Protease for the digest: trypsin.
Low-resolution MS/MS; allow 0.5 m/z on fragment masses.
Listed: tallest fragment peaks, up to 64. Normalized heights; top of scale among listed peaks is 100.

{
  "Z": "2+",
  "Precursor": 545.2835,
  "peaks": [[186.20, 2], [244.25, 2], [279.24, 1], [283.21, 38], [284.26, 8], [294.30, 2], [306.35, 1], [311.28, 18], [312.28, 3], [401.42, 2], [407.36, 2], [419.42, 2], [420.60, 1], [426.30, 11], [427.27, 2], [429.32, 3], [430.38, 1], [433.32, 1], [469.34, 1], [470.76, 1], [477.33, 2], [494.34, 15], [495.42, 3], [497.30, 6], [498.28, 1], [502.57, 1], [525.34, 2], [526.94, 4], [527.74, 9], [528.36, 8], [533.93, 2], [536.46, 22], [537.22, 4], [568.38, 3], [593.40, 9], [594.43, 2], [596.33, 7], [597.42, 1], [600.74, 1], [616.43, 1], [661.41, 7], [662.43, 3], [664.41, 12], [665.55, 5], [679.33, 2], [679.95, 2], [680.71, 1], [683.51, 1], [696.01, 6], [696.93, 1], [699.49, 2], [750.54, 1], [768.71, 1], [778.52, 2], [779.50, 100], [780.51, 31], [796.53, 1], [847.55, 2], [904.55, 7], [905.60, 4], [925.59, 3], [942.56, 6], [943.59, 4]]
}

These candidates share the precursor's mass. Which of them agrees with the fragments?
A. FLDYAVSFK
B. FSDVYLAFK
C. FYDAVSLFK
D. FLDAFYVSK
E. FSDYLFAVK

Option C. Matched b and y ions per candidate: 4 for A, 4 for B, 13 for C, 3 for D and 2 for E.

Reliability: secure, 99%
Annotation: [(294.30, "y2"), (494.34, "y4"), (593.40, "y5"), (664.41, "y6"), (779.50, "y7"), (942.56, "y8"), (311.28, "b2"), (426.30, "b3"), (497.30, "b4"), (596.33, "b5"), (778.52, "b7-H2O"), (283.21, "a2"), (568.38, "a5"), (536.46, "precursor-H2O++"), (427.27, "b3 isotope"), (495.42, "y4 isotope"), (498.28, "b4 isotope"), (594.43, "y5 isotope"), (597.42, "b5 isotope"), (665.55, "y6 isotope"), (780.51, "y7 isotope")]